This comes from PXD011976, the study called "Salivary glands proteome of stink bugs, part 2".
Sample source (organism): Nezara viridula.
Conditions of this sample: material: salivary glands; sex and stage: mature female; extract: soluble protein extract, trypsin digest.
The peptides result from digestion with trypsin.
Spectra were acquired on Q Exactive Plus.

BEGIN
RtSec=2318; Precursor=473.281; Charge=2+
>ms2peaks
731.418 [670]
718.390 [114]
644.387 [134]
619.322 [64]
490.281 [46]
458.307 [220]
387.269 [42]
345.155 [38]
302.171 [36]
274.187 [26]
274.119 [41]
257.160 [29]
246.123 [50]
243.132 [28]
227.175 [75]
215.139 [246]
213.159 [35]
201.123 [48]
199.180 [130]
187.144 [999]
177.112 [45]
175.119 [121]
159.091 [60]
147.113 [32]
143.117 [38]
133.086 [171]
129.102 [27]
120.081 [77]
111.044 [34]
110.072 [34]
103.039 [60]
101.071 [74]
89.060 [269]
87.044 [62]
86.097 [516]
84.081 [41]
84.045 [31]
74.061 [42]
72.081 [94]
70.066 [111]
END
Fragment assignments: {"187.144": "a(2)", "731.418": "y(6)", "86.097": "imm(L/I)", "215.139": "b(2)", "458.307": "y(4)", "644.387": "y(5)", "175.119": "y(1)", "72.081": "imm(V)", "159.091": "imm(W)", "246.123": "int(SW-CO)", "201.123": "int(LS)", "387.269": "y(3)", "74.061": "a(1)", "274.119": "int(SW)", "345.155": "int(SWA)", "302.171": "b(3)", "213.159": "int(LV)", "257.160": "y(2)-NH3", "274.187": "y(2)"}
Peptide candidates:
* TLSWALVR (confident)
Modifications: none
Chemical formula: C44H72N12O11
Stretches of unproven order: T1-L2